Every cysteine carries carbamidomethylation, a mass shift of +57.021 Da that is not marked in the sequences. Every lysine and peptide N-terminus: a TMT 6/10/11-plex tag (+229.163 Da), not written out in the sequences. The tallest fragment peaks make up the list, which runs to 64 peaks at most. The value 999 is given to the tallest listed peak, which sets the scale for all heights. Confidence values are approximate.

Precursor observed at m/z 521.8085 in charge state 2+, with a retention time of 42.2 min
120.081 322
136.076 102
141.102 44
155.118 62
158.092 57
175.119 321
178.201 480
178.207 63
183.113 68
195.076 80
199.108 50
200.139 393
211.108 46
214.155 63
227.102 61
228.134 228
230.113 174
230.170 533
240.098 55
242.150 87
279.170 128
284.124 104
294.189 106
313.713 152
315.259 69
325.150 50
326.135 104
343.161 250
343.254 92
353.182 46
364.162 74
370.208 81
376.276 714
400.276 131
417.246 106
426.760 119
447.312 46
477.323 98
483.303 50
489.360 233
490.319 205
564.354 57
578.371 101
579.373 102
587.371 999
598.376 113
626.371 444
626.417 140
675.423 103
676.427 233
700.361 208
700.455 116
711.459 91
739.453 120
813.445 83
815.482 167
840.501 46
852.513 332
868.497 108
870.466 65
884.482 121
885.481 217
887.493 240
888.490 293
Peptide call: LGPEIER (95%)
Mods: only the fixed ones
Molecular formula: C43[13C]4H80N11[15N]O14
Monoisotopic mass: 1041.6021 Da
Matched intensity: 23%
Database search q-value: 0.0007
Protein's organism: Mus musculus
Matched peaks: y1-NH3 = 158.092 | y1 = 175.119 | cleaved tag = 230.170 | a1 = 315.259 | b1 = 343.254 | b2 = 400.276 | y3 = 417.246 | a4 = 598.376 | b4 = 626.371 | y6 = 700.361 | a5 = 711.459 | b5 = 739.453 | a6 = 840.501 | b6 = 868.497

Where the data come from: Material from Mus musculus was analysed. The sample was digested using trypsin. The instrument was Orbitrap Fusion Lumos, and the fragmentation method was HCD.